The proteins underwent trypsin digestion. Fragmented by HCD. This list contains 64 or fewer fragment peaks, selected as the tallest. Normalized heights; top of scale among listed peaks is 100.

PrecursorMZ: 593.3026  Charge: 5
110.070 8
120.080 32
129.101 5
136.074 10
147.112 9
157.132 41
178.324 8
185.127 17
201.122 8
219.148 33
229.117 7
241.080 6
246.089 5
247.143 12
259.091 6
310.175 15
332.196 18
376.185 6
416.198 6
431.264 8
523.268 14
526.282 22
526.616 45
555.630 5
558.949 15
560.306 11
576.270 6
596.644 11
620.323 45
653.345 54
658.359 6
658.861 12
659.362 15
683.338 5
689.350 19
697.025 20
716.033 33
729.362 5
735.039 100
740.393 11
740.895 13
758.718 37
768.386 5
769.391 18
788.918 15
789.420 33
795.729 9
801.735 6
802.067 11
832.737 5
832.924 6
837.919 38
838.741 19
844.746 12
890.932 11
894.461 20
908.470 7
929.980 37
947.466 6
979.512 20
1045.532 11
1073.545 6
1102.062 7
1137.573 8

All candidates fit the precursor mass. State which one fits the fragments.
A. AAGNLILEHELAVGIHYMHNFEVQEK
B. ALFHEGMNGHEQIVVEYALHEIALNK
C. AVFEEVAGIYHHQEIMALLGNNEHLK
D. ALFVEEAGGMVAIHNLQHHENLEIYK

Candidate D. Matched b and y ions: 1 for A, 3 for B, 3 for C and 28 for D.

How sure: near certain, 99%
Labelled peaks:
m/z 147.112: y1
m/z 310.175: y2
m/z 908.470: y7
m/z 1045.532: y8
m/z 523.268: y8(2+)
m/z 769.391: y12(2+)
m/z 837.919: y13(2+)
m/z 558.949: y13(3+)
m/z 894.461: y14(2+)
m/z 596.644: y14(3+)
m/z 929.980: y15(2+)
m/z 620.323: y15(3+)
m/z 979.512: y16(2+)
m/z 653.345: y16(3+)
m/z 697.025: y17(3+)
m/z 1073.545: y18(2+)
m/z 716.033: y18(3+)
m/z 1102.062: y19(2+)
m/z 735.039: y19(3+)
m/z 1137.573: y20(2+)
m/z 758.718: y20(3+)
m/z 801.735: y21(3+)
m/z 844.746: y22(3+)
m/z 185.127: b2
m/z 332.196: b3
m/z 431.264: b4
m/z 560.306: b5
m/z 689.350: b6
m/z 129.101: y1-18
m/z 157.132: a2
m/z 201.122: int. VE-28
m/z 219.148: int. FV-28
m/z 229.117: int. VE
m/z 241.080: int. EE-18
m/z 246.089: int. GGM
m/z 247.143: int. FV
m/z 259.091: int. EE
m/z 376.185: int. FVE
m/z 110.070: immonium H
m/z 120.080: immonium F
m/z 136.074: immonium Y
m/z 802.067: y21(3+) iso1